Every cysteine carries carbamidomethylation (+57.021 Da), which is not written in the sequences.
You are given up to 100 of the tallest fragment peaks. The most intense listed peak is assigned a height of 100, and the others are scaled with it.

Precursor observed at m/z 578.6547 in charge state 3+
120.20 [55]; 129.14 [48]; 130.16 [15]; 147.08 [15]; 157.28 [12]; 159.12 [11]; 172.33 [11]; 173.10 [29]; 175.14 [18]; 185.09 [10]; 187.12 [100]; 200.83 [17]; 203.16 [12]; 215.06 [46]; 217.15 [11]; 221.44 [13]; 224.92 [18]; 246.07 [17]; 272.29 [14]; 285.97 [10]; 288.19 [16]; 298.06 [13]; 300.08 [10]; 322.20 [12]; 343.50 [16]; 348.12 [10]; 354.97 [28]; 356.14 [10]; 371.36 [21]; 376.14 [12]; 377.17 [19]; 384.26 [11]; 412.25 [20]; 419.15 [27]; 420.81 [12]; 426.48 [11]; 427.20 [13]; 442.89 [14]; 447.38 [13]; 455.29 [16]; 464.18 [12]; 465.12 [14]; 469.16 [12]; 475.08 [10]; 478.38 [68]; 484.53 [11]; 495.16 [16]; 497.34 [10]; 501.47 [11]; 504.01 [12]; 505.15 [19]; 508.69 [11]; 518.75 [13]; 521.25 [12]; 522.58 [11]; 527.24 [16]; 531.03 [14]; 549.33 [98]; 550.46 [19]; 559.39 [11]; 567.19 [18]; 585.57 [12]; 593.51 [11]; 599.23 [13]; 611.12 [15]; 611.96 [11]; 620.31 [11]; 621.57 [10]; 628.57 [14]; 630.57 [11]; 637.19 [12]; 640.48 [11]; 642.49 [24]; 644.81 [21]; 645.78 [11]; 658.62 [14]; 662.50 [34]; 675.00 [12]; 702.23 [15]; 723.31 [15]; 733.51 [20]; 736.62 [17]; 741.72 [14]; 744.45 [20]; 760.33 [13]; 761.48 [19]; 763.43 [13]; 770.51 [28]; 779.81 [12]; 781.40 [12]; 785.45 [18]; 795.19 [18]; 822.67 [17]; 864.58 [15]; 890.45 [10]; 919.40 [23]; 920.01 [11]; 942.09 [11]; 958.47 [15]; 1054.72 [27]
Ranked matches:
#1 TIGVKEIETTIATMAR 0.99
Modified residues: none; Formula: C74H132N20O25S; Calculated monoisotopic mass: 1732.9393 Da; Error: +1.7 ppm; Intensity explained: 28%; Backbone bonds with an ion: 11 of 15; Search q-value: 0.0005
Peaks accounted for: a2 (187.12); y5 (549.33); y4 (478.38); b2 (215.06); y6 (662.50); b4 or b7²⁺ (371.36); y3 (377.17); y5 M+1 (550.46); y1 (175.14); y2 (246.07); y8 (864.58); b3 (272.29); y7 (763.43); b11²⁺ (593.51); y9²⁺ (497.34)

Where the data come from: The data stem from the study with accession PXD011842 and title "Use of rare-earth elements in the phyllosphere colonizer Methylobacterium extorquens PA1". In terms of species, the sample is from Methylorubrum extorquens PA1. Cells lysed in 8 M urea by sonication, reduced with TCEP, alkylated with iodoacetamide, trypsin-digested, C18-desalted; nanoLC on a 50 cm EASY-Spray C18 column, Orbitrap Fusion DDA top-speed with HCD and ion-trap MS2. Proteins were subjected to digestion with trypsin. Spectra were acquired by HCD fragmentation; the instrument was Orbitrap Fusion. MS2 resolution: low (0.5 m/z tolerance).